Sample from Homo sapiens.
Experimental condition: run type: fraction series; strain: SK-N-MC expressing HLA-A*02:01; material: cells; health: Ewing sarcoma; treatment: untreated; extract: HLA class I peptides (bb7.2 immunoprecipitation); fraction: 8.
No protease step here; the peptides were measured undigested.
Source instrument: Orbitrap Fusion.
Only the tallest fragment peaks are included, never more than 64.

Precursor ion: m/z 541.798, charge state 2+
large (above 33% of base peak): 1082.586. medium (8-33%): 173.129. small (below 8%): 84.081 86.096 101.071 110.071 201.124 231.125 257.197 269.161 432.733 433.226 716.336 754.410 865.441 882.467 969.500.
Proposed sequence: SLQEEVKHL (high)
Modifications: none
Formula: C47H79N13O16
Intensity explained: 95%
Cleavages seen: 3 of 8
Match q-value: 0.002
Organism: Homo sapiens
Observed mass: 1081.581 Da
Assigned peaks: {"Imm-K-NH3": 84.081, "Imm-L/I": 86.096, "Imm-Q": 101.071, "Imm-H": 110.071, "a2": 173.129, "b2": 201.124, "y2": 269.161, "y7-H2O²⁺": 432.733, "y7-NH3²⁺": 433.226, "y6": 754.410, "y7-NH3": 865.441, "y7": 882.467, "precursor": 1082.586}